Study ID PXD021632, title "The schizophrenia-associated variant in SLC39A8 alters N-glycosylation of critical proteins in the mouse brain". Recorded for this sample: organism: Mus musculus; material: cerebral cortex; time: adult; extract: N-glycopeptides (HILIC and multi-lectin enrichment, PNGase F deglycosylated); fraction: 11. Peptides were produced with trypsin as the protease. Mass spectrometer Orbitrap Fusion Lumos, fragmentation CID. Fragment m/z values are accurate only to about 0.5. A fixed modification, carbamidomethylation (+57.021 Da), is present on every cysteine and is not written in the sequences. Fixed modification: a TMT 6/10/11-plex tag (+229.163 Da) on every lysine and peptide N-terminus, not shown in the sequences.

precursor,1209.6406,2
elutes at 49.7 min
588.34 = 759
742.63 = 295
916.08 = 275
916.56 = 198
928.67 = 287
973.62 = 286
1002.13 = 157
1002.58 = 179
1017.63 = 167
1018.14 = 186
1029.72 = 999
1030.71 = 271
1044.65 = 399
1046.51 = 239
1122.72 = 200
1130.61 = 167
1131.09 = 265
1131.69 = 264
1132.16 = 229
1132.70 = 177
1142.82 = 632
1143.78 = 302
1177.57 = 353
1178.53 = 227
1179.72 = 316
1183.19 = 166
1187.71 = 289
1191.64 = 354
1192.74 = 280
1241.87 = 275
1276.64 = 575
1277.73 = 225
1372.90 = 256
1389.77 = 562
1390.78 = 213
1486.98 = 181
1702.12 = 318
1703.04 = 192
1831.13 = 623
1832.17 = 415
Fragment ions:
| m/z | ion |
|---|---|
| 742.63 | y4 |
| 928.67 | y5 |
| 1029.72 | y6 |
| 1142.82 | y7 |
| 1241.87 | y8 |
| 1372.90 | y9 |
| 1486.98 | y10 |
| 1702.12 | y12 |
| 1831.13 | y13 |
| 916.08 | y13(2+) |
| 973.62 | y14(2+) |
| 1002.13 | y15(2+) |
| 588.34 | b4 |
| 1046.51 | b8 |
| 1177.57 | b9 |
| 1276.64 | b10 |
| 1389.77 | b11 |
| 1017.63 | b14(2+) |
| 1122.72 | b16(2+) |
| 1030.71 | y6 M+1 |
| 1143.78 | y7 M+1 |
| 1178.53 | b9 M+1 |
| 1277.73 | b10 M+1 |
| 1390.78 | b11 M+1 |
| 1703.04 | y12 M+1 |
| 1832.17 | y13 M+1 |
Top hit: GEGN[+0.9840]ETNNMVITWKPLR, near certain, 99%
Modifications: deamidation on N4
Precursor error: -4.6 ppm
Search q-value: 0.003
Neutral mass: 2417.267 Da